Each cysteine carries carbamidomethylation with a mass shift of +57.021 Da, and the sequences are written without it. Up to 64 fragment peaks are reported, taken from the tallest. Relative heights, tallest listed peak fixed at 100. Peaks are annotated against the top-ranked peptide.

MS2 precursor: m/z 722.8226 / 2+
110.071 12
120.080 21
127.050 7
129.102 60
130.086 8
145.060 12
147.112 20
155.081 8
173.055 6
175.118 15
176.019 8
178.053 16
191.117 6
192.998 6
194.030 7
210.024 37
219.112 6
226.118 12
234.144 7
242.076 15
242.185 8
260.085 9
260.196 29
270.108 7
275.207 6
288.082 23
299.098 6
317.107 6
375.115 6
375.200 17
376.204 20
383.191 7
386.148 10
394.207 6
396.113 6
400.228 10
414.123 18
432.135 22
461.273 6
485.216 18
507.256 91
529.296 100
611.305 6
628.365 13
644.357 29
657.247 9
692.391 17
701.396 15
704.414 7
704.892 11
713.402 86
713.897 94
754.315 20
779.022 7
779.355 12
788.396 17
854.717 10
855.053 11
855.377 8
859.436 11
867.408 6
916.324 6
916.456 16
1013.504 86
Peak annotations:
| m/z | ion |
|---|---|
| 147.112 | y1 +K |
| 260.196 | y2 +L |
| 529.296 | y5 +PGD |
| 628.365 | y6 +V |
| 788.396 | y7 +C |
| 859.436 | y8 +A |
| 916.456 | y9 +G |
| 1013.504 | y10 +P |
| 507.256 | y10^2+ |
| 145.060 | b2 +GS |
| 260.085 | b3 +D |
| 317.107 | b4 +G |
| 432.135 | b5 +D |
| 657.247 | b8 +PGA |
| 129.102 | y1-H2O |
| 130.086 | y1-NH3 |
| 242.185 | y2-H2O |
| 127.050 | b2-H2O |
| 242.076 | b3-H2O |
| 299.098 | b4-H2O |
| 414.123 | b5-H2O |
| 155.081 | internal-PG |
| 173.055 | internal-DG |
| 226.118 | internal-PGA |
| 270.108 | internal-GDP |
| 288.082 | internal-DGD |
| 375.115 | internal-SDGD |
| 383.191 | internal-PGDL |
| 386.148 | internal-PGAC |
| 485.216 | internal-PGACV |
Peptide: GSDGDPGACVPGDLK [99%]
Mods: only the fixed ones; Theoretical neutral mass: 1443.6300 Da; Matched intensity: 54%; Bond coverage: 11 of 14; Species: Mus musculus; Measured neutral mass: 1443.631 Da; Order not fixed by the main ion series: G1-S2, P11-D13

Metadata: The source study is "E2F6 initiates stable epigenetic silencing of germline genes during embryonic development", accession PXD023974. organism=Mus musculus. Sample conditions: strain: E14TG2a embryonic stem cells; material: nuclear extract; genotype: control (no tagged E2F6); treatment: anti-HA immunoprecipitation. Measured on Q Exactive Plus.